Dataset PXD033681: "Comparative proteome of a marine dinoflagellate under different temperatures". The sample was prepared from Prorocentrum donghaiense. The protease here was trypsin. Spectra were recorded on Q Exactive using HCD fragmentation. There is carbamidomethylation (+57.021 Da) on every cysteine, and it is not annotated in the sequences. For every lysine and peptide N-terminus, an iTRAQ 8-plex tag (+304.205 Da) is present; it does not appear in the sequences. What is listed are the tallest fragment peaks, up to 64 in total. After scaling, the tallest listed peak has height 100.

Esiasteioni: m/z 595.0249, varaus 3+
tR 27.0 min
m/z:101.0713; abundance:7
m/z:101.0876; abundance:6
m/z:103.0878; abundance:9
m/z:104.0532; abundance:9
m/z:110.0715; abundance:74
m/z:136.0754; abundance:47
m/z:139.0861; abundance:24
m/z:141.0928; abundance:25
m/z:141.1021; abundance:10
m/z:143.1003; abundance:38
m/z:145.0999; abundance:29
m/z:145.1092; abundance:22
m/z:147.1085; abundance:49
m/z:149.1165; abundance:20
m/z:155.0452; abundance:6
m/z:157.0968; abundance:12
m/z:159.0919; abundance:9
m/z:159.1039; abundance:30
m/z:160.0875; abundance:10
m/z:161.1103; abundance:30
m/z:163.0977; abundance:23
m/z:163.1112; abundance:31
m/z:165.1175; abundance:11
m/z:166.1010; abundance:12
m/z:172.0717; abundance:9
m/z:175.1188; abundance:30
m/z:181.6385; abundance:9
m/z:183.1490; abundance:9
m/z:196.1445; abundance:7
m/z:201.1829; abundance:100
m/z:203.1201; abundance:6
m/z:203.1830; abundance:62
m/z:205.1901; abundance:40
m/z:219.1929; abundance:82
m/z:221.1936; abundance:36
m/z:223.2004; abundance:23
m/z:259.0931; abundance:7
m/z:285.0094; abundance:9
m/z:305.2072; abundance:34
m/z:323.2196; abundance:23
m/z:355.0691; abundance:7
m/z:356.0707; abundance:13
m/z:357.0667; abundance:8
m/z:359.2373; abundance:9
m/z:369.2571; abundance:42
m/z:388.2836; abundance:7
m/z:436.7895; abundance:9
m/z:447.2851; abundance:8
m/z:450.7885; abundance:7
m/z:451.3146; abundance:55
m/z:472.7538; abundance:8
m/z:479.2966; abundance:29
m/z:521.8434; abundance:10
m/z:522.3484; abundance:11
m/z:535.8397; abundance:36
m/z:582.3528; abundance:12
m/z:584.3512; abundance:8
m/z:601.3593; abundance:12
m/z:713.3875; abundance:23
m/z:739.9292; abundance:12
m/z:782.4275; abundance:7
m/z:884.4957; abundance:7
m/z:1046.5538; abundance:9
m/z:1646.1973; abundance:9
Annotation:
- 451.3146: y1 +K
- 582.3528: y2 +M
- 713.3875: y3 +M
- 1046.5538: y6 +YGI
- 369.2571: b1^2 +K
- 450.7885: b2^2 +Y
- 479.2966: b3^2 +G
- 535.8397: b4^2 +I
- 601.3593: b5^2 +M
- 104.0532: M immonium
- 136.0754: Y immonium
- 305.2072: intact tag
ID: KYGIMMK
ID confidence: 90%
Monoisotopic mass: 1782.0664 Da | Matched intensity: 23% | Bond coverage: 6 of 6 | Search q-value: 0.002 | Stretches of unproven order: none